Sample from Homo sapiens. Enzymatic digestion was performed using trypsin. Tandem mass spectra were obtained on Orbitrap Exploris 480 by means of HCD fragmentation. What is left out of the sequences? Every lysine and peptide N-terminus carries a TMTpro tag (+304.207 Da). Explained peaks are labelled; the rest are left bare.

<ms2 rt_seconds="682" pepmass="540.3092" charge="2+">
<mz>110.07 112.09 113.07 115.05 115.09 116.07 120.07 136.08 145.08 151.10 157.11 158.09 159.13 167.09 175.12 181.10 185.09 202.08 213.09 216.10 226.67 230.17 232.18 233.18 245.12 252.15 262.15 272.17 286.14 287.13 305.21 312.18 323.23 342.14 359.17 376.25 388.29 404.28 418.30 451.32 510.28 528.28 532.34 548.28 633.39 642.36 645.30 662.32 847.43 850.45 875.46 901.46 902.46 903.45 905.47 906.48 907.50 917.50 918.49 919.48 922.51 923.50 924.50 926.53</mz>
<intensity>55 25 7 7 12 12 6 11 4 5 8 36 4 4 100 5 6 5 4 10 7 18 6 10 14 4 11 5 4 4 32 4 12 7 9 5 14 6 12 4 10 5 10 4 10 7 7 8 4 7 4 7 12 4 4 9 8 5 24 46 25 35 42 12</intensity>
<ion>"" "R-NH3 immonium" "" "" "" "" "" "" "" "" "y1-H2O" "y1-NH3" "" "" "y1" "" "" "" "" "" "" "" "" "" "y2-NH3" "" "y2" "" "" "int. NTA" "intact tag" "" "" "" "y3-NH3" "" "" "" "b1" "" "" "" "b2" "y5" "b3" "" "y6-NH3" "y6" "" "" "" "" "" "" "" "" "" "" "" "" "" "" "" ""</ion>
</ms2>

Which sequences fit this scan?
INTANSR, confident

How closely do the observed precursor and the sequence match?
The theoretical m/z is 540.3101, which gives an error of -1.6 ppm.